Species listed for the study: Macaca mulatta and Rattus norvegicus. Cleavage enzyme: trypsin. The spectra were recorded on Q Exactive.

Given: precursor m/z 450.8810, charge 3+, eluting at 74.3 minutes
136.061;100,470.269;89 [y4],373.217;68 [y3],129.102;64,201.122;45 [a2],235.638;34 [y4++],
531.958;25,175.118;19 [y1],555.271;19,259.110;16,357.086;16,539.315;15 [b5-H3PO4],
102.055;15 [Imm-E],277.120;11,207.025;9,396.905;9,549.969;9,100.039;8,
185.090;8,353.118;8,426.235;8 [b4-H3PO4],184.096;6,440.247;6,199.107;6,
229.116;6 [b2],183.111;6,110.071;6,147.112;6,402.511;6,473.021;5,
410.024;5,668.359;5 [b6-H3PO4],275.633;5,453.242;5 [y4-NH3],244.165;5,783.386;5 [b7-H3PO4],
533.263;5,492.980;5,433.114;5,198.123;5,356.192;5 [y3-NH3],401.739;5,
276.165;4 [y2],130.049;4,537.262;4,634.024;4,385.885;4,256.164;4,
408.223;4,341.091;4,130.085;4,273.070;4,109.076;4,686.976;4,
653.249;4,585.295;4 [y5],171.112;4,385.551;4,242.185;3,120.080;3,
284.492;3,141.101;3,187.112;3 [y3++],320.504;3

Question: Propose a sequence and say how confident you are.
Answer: DLKS(ph)LEDPPTR
Match probability: 99%

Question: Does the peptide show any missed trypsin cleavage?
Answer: Cleavage was missed after K3, for a total of 1.